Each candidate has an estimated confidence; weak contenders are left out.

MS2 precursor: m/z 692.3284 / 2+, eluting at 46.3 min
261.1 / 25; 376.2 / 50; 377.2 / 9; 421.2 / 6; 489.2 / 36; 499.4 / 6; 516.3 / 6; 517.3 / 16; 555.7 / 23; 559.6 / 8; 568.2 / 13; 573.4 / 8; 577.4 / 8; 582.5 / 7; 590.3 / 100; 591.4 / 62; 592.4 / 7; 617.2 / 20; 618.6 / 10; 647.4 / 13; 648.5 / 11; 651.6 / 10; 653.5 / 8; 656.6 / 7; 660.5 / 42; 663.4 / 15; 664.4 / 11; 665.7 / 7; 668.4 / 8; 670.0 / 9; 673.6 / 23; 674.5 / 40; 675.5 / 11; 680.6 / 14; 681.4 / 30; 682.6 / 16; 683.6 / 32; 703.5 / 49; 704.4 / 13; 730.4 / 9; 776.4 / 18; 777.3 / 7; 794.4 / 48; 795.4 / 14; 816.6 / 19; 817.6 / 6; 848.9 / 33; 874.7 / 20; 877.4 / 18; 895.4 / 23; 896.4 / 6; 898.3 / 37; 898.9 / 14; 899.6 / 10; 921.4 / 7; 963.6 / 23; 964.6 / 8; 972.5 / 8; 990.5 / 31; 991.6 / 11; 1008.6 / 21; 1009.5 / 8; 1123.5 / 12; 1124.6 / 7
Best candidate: SDAM[+15.9949]M[+15.9949]ILTIDNK
Posterior probability: 99%
Competing matches: none
Mods: oxidation on M4 and oxidation on M5 | Elemental formula: C56H98N14O22S2 | Calculated mass: 1382.6422 Da | Precursor mass error: +0.1 ppm | Share of listed intensity explained: 56% | Backbone bonds with an ion: 7 of 11 | Precursor neutral mass: 1382.642 Da | Residues whose order the peaks leave open: S1-M4, N11-K12
Annotation:
261.1 y2
376.2 y3
377.2 y3 isotope
421.2 b4
489.2 y4
568.2 b5
573.4 y5-NH3
582.5 y10-H2O++
590.3 y5
663.4 b6-H2O
681.4 b6
683.6 parent-H2O++
703.5 y6
704.4 y6 isotope
776.4 b7-H2O
777.3 b7-H2O isotope
794.4 b7
795.4 b7 isotope
816.6 y7
817.6 y7 isotope
877.4 b8-H2O
895.4 b8
896.4 b8 isotope
963.6 y8
964.6 y8 isotope
990.5 b9-H2O
991.6 b9-H2O isotope
1008.6 b9
1009.5 b9 isotope
1123.5 b10
1124.6 b10 isotope

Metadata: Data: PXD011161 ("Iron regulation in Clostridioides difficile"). The sample analysed here came from Clostridioides difficile 050-P50-2011. Recorded for this sample: material: cells (cytoplasmic proteome); genotype: wild type; treatment: high iron; dose: 15 µM iron; time: exponential growth phase; medium: Clostridium difficile minimal medium (CDMM). The digest was prepared with trypsin. Instrument = LTQ Orbitrap Elite; fragmentation = CID. Fragment m/z values are accurate only to about 0.5.